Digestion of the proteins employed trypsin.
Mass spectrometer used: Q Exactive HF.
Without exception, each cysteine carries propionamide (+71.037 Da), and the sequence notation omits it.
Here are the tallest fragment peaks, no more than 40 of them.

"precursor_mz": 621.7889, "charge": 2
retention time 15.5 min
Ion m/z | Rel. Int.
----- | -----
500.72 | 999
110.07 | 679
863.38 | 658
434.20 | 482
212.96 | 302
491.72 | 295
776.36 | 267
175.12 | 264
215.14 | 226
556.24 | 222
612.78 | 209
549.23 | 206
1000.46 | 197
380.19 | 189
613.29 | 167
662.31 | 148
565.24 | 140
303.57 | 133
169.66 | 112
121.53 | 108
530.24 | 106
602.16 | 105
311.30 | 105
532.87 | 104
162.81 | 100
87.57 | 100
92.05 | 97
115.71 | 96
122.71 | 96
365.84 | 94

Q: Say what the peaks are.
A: 110.07 [imm H] | 175.12 [y1] | 215.14 [a2] | 380.19 [b3] | 434.20 [y4] | 491.72 [y9-H2O 2+] | 500.72 [y9 2+] | 549.23 [y5] | 556.24 [y10-H2O 2+] | 565.24 [y10 2+] | 612.78 [precursor-H2O 2+] | 613.29 [precursor-NH3 2+] | 662.31 [y6] | 776.36 [y7] | 863.38 [y8] | 1000.46 [y9]

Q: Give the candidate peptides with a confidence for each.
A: IEHSNLDGSDR [near certain]

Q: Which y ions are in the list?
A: y1, y4, y5, y6, y7, y8, y9 and y10.

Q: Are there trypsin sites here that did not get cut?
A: No site was missed.

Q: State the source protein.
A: Low-density lipoprotein receptor-related protein 2 (LRP2, F1N6H1), residues 895 to 905.